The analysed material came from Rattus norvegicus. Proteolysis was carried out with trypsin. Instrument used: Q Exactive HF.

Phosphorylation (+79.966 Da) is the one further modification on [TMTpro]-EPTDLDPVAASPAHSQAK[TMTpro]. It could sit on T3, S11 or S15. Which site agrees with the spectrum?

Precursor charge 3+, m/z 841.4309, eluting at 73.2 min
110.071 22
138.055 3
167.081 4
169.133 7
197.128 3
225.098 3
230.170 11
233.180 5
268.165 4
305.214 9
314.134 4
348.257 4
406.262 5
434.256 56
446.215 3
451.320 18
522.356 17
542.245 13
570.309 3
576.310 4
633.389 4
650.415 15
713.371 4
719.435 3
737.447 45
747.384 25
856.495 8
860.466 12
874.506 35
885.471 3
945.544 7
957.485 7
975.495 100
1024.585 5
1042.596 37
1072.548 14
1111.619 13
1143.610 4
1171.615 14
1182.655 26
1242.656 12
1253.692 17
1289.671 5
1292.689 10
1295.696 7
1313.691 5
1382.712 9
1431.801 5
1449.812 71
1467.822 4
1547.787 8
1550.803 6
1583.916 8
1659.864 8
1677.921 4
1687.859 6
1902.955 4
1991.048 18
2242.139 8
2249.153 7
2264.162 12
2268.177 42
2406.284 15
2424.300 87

The observation of y4 at 737.447, y5 at 874.506 and y7 at 1042.596 is consistent with S11 and inconsistent with S15. Agreement with b4 at 747.384, b6 at 975.495 and b7 at 1072.548 is found for S11 but not for T3. The modification is located at S11, i.e. [TMTpro]-EPTDLDPVAAS[Phospho]PAHSQAK[TMTpro].

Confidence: high, 99%
Peak annotations: {"y1": 451.320, "y2": 522.356, "y3": 650.415, "y4": 737.447, "y5": 874.506, "y6": 945.544, "y7": 1042.596, "y12": 1547.787, "b1": 434.256, "b4": 747.384, "b5": 860.466, "b6": 975.495, "b7": 1072.548, "b8": 1171.615, "b9": 1242.656, "b10": 1313.691, "y3-NH3": 633.389, "y4-H2O": 719.435, "y5-H2O": 856.495, "y7-H2O": 1024.585, "y8-H3PO4": 1111.619, "y9-H3PO4": 1182.655, "y10-H3PO4": 1253.692, "y12-H3PO4": 1449.812, "y14-H3PO4": 1677.921, "y17-H3PO4": 1991.048, "b6-H2O": 957.485, "b11-H3PO4": 1382.712, "b13-H3PO4": 1550.803, "b14-H3PO4": 1687.859, "b16-H3PO4": 1902.955, "a1": 406.262, "internal PV-CO": 169.133, "internal PV": 197.128, "internal HS": 225.098, "internal PVA": 268.165, "internal PTD": 314.134, "internal PTDLD": 542.245, "imm H": 110.071, "intact tag": 305.214}